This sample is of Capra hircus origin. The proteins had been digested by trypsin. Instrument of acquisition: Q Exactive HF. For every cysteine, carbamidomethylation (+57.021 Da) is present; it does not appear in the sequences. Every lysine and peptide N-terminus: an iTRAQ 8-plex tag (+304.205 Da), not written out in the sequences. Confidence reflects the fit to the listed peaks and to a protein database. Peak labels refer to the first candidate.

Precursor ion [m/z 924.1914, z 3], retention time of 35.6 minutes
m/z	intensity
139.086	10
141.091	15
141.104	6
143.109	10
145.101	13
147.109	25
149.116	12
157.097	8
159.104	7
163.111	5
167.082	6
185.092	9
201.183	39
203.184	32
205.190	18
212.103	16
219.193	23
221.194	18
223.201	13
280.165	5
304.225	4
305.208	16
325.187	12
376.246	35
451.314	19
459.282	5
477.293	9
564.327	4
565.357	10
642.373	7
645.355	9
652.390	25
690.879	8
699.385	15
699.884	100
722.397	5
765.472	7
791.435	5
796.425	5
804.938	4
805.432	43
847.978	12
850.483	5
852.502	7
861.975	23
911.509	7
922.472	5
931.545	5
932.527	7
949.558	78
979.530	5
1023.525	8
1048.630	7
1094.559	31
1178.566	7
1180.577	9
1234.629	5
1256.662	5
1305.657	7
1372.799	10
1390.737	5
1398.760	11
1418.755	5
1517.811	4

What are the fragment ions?
157.097 internal PS-CO, 167.082 internal PS-H2O, 185.092 internal PS, 212.103 internal PN, 325.187 internal PNL, 376.246 b1+, 451.314 y1+, 459.282 b2-H2O+, 477.293 b2+, 564.327 b3+, 565.357 y2+, 642.373 b7++, 652.390 y3+, 690.879 b8-H2O++, 699.884 b8++, 722.397 b5+, 765.472 y4+, 796.425 b10-H2O++, 805.432 b10++, 852.502 y5+, 861.975 b11++, 911.509 b12++, 931.545 y6-H2O+, 932.527 y6-NH3+, 949.558 y6+, 1048.630 y7+, 1372.799 y10+, 1398.760 b8+

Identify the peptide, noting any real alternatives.
ATSGTKEDPNLVPSISNK [0.99]

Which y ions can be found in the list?
y1, y2, y3, y4, y5, y6, y7 and y10.

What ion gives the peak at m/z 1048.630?
The ion y7+ gives the peak at m/z 1048.630; it corresponds to the last 7 residues (VPSISNK), charge 1+.

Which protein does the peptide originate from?
Cytochrome c oxidase subunit 5B, mitochondrial (COX5B, A0A452EWE7), residues 83 to 100; it is shared, with other genes numbering 1.

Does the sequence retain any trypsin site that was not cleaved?
1 found, after K6.